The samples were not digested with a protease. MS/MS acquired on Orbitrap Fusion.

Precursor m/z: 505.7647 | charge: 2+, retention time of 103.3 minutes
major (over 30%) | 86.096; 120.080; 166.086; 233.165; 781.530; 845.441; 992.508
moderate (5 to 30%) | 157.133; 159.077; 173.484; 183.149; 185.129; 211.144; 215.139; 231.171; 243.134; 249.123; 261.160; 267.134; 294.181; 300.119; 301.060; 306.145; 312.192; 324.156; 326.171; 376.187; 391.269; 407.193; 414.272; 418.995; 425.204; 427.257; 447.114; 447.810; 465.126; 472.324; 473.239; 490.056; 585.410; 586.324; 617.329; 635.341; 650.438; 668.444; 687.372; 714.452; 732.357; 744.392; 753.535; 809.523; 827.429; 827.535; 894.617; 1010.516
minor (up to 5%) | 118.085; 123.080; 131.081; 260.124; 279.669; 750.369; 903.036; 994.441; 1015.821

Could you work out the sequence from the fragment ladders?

The precursor's neutral mass is 1009.515 Da, given m/z 505.7647 and charge 2+.

y ions in order from the C-terminus, measured from water plus a proton (19.018):
y1 166.086: +147.068 = F
y2 267.134: +101.048 = T
y3 324.156: +57.022 = G
y4 425.204: +101.048 = T
y6 635.341: +210.137 = a mass that would fit L/I + P
y7 750.369: +115.028 = D
MH+ minus the last y ion: 260.15 = a mass that would fit F + L/I

b series, reading in from the N-terminus, initial value a proton (1.007):
b2 261.160: +260.153 = a mass that would fit F + L/I
b3 376.187: +115.027 = D
b4 473.239: +97.052 = P
b5 586.324: +113.085 = L/I
b6 687.372: +101.048 = T
b7 744.392: +57.020 = G
b8 845.441: +101.049 = T
The last b ion falls 147.07 short of MH+ minus water, which corresponds to F

Reading, N- to C-terminus: [260.153 Da]DPLTGTF (unresolved stretches are given as masses). Read L as L or I.

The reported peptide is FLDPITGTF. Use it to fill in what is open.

260.153 = FL (calculated 260.152)
The whole peptide comes to 1009.512 Da, against 1009.515 measured.

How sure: 0.99
Peaks accounted for:
  166.09 y1
  267.13 y2
  324.16 y3
  425.20 y4
  635.34 y6
  750.37 y7
  261.16 b2
  376.19 b3
  473.24 b4
  586.32 b5
  687.37 b6
  744.39 b7
  845.44 b8
  249.12 y2-H2O
  306.15 y3-H2O
  407.19 y4-H2O
  617.33 y6-H2O
  732.36 y7-H2O
  827.43 b8-H2O
  233.17 a2
  1010.52 parent
  131.08 int. TG-CO
  159.08 int. TG
  183.15 int. PI-CO
  211.14 int. PI
  215.14 int. IT
  260.12 int. TGT
  294.18 int. PIT-H2O
  312.19 int. PIT
  326.17 int. LDP
  86.10 immonium L/I
  120.08 immonium F